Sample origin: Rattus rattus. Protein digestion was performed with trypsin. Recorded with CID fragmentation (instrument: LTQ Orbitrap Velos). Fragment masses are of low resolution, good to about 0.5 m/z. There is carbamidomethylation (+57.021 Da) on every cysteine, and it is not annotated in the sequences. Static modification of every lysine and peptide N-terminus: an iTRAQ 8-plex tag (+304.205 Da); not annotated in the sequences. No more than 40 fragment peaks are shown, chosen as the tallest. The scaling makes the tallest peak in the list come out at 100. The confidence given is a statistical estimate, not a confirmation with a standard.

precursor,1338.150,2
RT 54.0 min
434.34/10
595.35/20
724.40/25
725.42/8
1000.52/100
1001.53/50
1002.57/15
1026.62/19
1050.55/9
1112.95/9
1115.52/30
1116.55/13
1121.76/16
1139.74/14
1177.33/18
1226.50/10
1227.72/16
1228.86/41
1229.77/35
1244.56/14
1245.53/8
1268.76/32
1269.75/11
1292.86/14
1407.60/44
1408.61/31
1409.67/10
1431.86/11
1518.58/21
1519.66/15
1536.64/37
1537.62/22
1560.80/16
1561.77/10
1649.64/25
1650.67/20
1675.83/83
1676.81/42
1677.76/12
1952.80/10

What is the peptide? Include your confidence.
1. ECKIEYEDFEECFLR	confident

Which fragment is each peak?
595.35 [y4], 724.40 [y5], 1000.52 [y7], 1115.52 [y8], 1244.56 [y9], 1407.60 [y10], 1536.64 [y11], 1649.64 [y12], 434.34 [b1], 1026.62 [b3], 1139.74 [b4], 1268.76 [b5], 1431.86 [b6], 1560.80 [b7], 1675.83 [b8], 1226.50 [y9-H2O], 1518.58 [y11-H2O], 1121.76 [b4-H2O or y14++], 725.42 [y5 iso1], 1001.53 [y7 iso1], 1116.55 [y8 iso1], 1245.53 [y9 iso1], 1269.75 [b5 iso1], 1408.61 [y10 iso1], 1537.62 [y11 iso1], 1561.77 [b7 iso1], 1650.67 [y12 iso1], 1676.81 [b8 iso1]

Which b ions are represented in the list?
b1, b3, b4, b5, b6, b7 and b8.

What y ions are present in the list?
y4, y5, y7, y8, y9, y10, y11 and y12.